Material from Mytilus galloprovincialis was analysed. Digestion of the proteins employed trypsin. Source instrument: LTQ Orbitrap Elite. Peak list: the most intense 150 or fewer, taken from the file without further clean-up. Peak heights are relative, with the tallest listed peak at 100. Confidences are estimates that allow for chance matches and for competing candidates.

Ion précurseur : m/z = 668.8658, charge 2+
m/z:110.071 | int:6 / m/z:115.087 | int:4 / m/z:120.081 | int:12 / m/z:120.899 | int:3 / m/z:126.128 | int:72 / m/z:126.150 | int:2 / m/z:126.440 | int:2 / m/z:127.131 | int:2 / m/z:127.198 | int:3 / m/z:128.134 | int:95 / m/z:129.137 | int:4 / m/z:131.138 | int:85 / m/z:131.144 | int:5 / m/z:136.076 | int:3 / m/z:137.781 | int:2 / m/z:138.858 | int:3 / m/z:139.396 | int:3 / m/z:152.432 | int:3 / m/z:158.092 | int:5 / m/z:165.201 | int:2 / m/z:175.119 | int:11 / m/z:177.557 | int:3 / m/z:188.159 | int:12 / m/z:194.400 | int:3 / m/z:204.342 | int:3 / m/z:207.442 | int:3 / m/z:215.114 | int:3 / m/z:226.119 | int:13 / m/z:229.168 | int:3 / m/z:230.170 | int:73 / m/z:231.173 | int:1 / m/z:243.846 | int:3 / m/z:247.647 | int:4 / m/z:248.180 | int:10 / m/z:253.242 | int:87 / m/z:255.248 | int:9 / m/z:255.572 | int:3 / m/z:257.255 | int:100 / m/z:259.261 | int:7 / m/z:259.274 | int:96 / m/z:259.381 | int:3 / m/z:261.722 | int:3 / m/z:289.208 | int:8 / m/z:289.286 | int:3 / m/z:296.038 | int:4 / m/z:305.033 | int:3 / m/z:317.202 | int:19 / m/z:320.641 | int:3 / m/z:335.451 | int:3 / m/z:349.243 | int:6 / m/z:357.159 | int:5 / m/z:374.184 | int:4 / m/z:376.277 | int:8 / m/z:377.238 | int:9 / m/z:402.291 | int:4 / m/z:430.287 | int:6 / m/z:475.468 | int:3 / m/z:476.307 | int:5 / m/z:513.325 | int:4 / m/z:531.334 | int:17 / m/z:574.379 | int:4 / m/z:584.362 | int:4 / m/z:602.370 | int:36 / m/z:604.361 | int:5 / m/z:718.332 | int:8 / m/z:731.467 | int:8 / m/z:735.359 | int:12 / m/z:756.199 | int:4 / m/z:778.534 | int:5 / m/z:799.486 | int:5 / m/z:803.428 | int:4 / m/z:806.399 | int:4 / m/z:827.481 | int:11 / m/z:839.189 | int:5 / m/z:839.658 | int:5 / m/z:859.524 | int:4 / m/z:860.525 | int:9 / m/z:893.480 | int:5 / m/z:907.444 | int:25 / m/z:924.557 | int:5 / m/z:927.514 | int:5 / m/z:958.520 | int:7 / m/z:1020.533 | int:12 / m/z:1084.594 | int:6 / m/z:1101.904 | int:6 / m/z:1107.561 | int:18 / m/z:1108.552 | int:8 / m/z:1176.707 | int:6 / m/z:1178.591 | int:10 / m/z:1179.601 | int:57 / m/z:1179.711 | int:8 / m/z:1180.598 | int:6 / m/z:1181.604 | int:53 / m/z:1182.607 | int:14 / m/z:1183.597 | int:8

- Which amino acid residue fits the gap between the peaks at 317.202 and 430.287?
  That is a gap of 113.085, so it matches leucine or isoleucine (L/I) (residue mass 113.084).

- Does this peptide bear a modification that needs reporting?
  Yes. On the peptide: a TMT 6/10/11-plex tag on the N-terminus.

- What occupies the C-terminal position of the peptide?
  Arginine, i.e. R.

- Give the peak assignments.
  175.119 -> y1 | 735.359 -> y6 | 806.399 -> y7 | 907.444 -> y8 | 1020.533 -> y9 | 317.202 -> b1 | 430.287 -> b2 | 531.334 -> b3 | 602.370 -> b4 | 827.481 -> b6 | 958.520 -> b7 | 158.092 -> y1-NH3 | 215.114 -> y2-NH3 | 718.332 -> y6-NH3 | 513.325 -> b3-H2O | 584.362 -> b4-H2O | 289.208 -> a1 | 402.291 -> a2 | 574.379 -> a4 | 799.486 -> a6 | 357.159 -> PQM internal | 120.081 -> imm. F | 230.170 -> cleaved tag | 126.128 -> reporter | 127.131 -> reporter | 128.134 -> reporter | 129.137 -> reporter | 131.138 -> reporter | 131.144 -> reporter | 231.173 -> cleaved tag 13C

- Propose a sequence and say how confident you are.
  [+229.1629]-SITAPQMFGR
Estimated confidence: 99%
Other candidates: nothing close

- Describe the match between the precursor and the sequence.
  The error is -0.1 ppm relative to the theoretical m/z of 668.8659.

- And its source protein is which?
  Dynein heavy chain, axonemal (MGAL_10B085544, A0A8B6FT09), residues 2308 to 2317; number of other genes with the same peptide: 1.

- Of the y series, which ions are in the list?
  y1, y6, y7, y8 and y9.

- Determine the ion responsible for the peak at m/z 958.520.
  It is b7 at m/z 958.520: the first 7 residues (SITAPQM), charge 1+.